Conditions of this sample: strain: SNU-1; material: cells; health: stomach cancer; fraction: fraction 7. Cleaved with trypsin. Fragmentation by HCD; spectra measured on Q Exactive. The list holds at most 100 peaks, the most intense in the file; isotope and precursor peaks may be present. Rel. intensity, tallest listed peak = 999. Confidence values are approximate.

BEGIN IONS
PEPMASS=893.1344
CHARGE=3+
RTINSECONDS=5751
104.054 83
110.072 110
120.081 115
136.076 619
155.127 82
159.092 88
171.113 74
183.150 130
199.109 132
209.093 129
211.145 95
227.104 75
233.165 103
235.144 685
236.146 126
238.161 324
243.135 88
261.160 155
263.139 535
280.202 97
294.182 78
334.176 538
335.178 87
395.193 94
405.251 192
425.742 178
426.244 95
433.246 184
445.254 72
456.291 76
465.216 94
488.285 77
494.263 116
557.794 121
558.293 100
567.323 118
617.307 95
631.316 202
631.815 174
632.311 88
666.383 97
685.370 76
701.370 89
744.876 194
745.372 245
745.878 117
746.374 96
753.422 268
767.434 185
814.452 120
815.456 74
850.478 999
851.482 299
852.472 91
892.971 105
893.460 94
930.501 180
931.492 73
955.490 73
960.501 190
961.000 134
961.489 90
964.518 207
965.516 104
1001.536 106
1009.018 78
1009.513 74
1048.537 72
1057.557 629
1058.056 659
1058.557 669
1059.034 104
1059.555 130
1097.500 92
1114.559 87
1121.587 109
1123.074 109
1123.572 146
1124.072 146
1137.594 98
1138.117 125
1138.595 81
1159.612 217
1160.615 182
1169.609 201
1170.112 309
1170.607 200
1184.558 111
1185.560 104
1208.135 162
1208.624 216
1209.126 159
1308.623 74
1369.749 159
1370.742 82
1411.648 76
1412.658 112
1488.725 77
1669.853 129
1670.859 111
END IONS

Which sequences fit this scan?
{"YVAVMPPHIGDQPLTGAYTVTLDGR[+6.0201]": "99%"}

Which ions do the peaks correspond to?
238.16 → y2 +GR[+6.0201]
567.32 → y5 +TLD
666.38 → y6 +V
767.43 → y7 +T
930.50 → y8 +Y
1001.54 → y9 +A
1159.61 → y11 +TG
1369.75 → y13 +PL
685.37 → y13 2+
1669.85 → y16 +GDQ
960.50 → y18 2+ +HI
1009.02 → y19 2+ +P
1057.56 → y20 2+ +P
1123.07 → y21 2+ +M
1208.14 → y23 2+ +AV
263.14 → b2 +YV
334.18 → b3 +A
433.25 → b4 +V
1308.62 → b12
335.18 → y3-H2O
1048.54 → y20-H2O 2+
1114.56 → y21-NH3 2+
235.14 → a2
405.25 → a4
171.11 → int VA
183.15 → int PL-CO
211.15 → int PL
445.25 → int PPHI
617.31 → int PPHIGD
104.05 → M immonium
110.07 → H immonium
136.08 → Y immonium
236.15 → a2 isotope
961.00 → y18 2+ isotope
1009.51 → y19 2+ isotope
1058.06 → y20 2+ isotope
1058.56 → y20 2+ 2nd isotope
1123.57 → y21 2+ isotope
1124.07 → y21 2+ 2nd isotope
1160.62 → y11 isotope
1370.74 → y13 isotope
1670.86 → y16 isotope